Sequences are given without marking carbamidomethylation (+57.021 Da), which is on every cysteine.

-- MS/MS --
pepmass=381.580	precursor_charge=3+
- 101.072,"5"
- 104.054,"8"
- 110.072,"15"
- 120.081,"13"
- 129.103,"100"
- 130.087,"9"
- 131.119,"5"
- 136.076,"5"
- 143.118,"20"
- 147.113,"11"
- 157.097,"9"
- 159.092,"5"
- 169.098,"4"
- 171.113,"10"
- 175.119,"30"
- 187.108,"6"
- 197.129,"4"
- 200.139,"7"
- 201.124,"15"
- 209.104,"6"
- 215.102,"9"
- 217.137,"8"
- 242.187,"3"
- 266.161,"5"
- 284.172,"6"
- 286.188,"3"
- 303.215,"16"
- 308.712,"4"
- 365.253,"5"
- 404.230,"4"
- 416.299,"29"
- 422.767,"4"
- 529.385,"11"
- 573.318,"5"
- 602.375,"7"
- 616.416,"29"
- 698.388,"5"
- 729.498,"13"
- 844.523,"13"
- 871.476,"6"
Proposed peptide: AKVDLSILKR (99%)
PTMs: none
Formula: C51H95N15O14
Backbone bonds with an ion: 8 of 9
Protein: C-1-tetrahydrofolate synthase, cytoplasmic (NCU03877, V5IKQ3)
Protein positions: 539-548
Protein's organism: Neurospora crassa
Order not fixed by the main ion series: A1-K2
Marked peaks: y1 at 175.12 | b2 at 200.14 | y2-NH3 at 286.19 | y2 at 303.22 | y5++ at 308.71 | y6++ at 365.25 | y3 at 416.30 | y7++ at 422.77 | y4 at 529.39 | y5 at 616.42 | y6 at 729.50 | y7 at 844.52

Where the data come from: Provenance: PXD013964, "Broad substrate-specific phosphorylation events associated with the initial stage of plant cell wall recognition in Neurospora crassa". Sample species: Neurospora crassa. The sample: strain: FGSC 2489; genotype: wild type; medium: Vogel's salts, pre-grown on 2% sucrose; treatment: D-xylose; dose: 2 mM; time: 2 minute. The sample was digested using trypsin. The instrument was Q Exactive.